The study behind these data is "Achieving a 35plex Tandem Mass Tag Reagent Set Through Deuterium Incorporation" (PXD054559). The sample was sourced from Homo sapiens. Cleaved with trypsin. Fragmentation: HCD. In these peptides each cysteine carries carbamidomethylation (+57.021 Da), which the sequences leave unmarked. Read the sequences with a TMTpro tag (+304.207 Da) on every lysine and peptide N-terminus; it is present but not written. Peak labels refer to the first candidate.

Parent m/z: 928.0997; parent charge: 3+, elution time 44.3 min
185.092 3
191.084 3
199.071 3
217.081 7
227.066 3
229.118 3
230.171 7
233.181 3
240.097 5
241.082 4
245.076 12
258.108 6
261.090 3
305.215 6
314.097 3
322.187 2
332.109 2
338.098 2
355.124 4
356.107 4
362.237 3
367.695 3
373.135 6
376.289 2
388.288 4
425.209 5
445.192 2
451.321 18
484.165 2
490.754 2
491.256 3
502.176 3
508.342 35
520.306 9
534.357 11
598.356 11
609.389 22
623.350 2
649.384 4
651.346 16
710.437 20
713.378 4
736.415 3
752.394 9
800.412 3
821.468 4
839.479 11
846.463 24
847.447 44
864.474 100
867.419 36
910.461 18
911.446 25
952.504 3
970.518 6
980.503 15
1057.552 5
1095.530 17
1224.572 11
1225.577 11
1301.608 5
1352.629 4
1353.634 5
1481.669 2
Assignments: 305.215 intact tag; 314.097 internal DES-H2O; 332.109 internal DES; 355.124 internal DEQ-H2O; 362.237 b1; 373.135 internal DEQ; 445.192 internal TDLD; 451.321 y1; 502.176 internal DEQE; 508.342 y2; 520.306 b3; 609.389 y3; 623.350 a4; 651.346 b4; 710.437 y4; 752.394 b5; 821.468 y5-H2O; 839.479 y5; 867.419 b6; 952.504 y6-H2O; 970.518 y6; 980.503 b7; 1057.552 y7; 1095.530 b8; 1224.572 b9; 1225.577 b9 13C; 1352.629 b10; 1353.634 b10 13C; 1481.669 b11
Putative peptide: GGTMTDLDEQEDESMETTGK (confident, 99%)
Modifications: only the fixed ones; Chemical formula: C100[13C]14H186N24[15N]4O47S2; Monoisotopic mass: 2781.2818 Da; Precursor mass error: -1.6 ppm; Matched intensity: 46%; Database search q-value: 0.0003; Source protein: SWI/SNF complex subunit SMARCC2 (SMARCC2, Q8TAQ2); Species: Homo sapiens; Neutral mass: 2781.277 Da; Order not fixed by the main ion series: G2-T3, D12-E13